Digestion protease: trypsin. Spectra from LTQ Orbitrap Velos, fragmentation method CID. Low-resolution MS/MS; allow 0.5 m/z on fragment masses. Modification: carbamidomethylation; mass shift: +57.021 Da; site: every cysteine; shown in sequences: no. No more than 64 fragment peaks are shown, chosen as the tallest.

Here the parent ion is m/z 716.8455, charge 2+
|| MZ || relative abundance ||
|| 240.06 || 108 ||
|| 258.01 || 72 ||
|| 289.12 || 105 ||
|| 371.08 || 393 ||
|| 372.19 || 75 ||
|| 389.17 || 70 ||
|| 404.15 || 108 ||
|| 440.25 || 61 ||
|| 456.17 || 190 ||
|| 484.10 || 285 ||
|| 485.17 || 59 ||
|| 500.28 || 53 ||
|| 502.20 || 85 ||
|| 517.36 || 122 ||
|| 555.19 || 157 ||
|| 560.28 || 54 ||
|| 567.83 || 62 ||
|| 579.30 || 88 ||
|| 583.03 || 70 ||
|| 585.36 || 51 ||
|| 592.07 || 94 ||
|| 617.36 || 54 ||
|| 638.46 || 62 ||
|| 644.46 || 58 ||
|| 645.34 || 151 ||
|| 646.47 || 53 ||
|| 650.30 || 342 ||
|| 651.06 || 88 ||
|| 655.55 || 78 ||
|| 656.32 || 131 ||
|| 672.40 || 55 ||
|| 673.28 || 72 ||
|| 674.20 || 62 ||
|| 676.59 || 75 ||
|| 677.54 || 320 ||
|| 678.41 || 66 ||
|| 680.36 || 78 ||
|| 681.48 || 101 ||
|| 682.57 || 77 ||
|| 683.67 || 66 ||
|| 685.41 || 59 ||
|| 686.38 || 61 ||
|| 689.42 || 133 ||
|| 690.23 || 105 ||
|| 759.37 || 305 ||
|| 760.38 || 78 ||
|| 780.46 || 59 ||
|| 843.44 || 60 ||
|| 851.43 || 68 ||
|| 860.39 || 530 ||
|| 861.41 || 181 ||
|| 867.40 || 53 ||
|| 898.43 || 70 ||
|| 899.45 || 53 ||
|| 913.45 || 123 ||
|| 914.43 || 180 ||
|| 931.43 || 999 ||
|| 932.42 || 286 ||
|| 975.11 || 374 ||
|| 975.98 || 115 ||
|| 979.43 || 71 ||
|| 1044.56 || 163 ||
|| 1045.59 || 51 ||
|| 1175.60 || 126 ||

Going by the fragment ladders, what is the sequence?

Precursor m/z = 716.8455, charge = 2+, neutral mass = 1431.676 Da.

Stepping through the y ions from the C-terminus, beginning from water plus a proton (19.018):
y2 289.12: +270.10 = possibly N + R
y3 404.15: +115.03 = D
y4 517.36: +113.21 = L/I
y5 645.34: +127.98 = K/Q
y6 759.37: +114.03 = N
y7 860.39: +101.02 = T
y8 931.43: +71.04 = A
y9 1044.56: +113.13 = L/I
y10 1175.60: +131.04 = M
From the final y ion to the whole peptide (MH+): 257.08 = possibly A + W, or C(+57.02) + P, or E + K/Q, or R + T

The b ladder begins at 1.007 (a proton) and is read from the N-terminus:
b2 258.01: +257.00 = possibly A + W, or C(+57.02) + P, or E + K/Q, or R + T
b3 389.17: +131.16 = M
b4 502.20: +113.03 = L/I

What the steps support is {257.00}MLATN(K/Q)LD{270.10}; they leave the rest open. L = Leu or Ile.

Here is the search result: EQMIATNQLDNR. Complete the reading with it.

257.00 Da is EQ, whose residues add up to 257.101.
270.10 Da is NR, whose residues add up to 270.144.
The peptide's calculated mass is 1431.678 Da.

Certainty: near certain, 99%
Peaks accounted for:
y2	289.12
y3	404.15
y4	517.36
y5	645.34
y6	759.37
y7	860.39
y8	931.43
y9	1044.56
y10	1175.60
b2	258.01
b3	389.17
b4	502.20
y4-NH3	500.28
y7-NH3	843.44
y8-H2O	913.45
y8-NH3	914.43
y10-H2O(2+)	579.30
b2-H2O	240.06
b3-H2O	371.08
b4-H2O	484.10
b5-H2O	555.19
b6-H2O	656.32
b8-H2O	898.43
y5+i	646.47
y7+i	861.41
y8+i	932.42
y9+i	1045.59